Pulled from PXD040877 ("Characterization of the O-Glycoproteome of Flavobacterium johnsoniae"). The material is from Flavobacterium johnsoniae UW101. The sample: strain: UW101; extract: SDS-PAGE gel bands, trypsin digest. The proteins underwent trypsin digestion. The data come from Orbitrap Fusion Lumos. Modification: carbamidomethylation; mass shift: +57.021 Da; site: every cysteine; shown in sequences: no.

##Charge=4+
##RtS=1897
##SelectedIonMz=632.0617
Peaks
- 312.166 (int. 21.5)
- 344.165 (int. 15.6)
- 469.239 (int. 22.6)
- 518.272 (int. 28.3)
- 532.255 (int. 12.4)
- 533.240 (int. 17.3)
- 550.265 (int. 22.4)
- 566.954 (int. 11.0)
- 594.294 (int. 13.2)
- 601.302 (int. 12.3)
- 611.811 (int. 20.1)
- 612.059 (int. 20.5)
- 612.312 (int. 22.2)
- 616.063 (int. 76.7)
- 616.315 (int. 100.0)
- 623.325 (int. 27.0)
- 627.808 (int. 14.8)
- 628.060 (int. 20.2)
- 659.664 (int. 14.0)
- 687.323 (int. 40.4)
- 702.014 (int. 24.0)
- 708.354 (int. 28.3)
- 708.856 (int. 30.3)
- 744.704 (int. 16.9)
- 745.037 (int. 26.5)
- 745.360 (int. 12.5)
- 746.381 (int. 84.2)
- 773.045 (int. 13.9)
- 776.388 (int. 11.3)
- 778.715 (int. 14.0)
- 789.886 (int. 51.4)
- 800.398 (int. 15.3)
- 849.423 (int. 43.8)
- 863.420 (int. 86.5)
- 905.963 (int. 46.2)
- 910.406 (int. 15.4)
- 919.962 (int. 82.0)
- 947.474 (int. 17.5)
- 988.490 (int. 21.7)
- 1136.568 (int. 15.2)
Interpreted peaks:
y5-CH4SO++: 312.166
y5++: 344.165
b4: 518.272
y4-H2O: 532.255
y4-NH3: 533.240
y4: 550.265
parent-CH4SO++++: 616.063
parent-CH4SO++++ iso1: 616.315
y5-CH4SO: 623.325
parent-NH3++++: 627.808
parent-NH3++++ iso1: 628.060
y5: 687.323
b16+++: 702.014
b11++: 708.354
b11++ iso1: 708.856
b17+++: 744.704
b17+++ iso1: 745.037
b6: 746.381
b12++: 789.886
b13++: 863.420
b14++: 919.962
y7: 947.474
b15++: 988.490
Leading candidate: VRFDLDQQQREYFLHQQM[Oxidation]K
Match probability: 0.99
Competing matches: none close
Monoisotopic mass: 2524.2281 Da | Mass error: -4.1 ppm | Explained intensity: 73% | From protein: Lon protease (lon, A5FG89) | Taxon: Flavobacterium johnsoniae | Precursor neutral mass: 2524.218 Da | Order not fixed by the main ion series: V1-D4, L5-D6, Q7-E11, M18-K19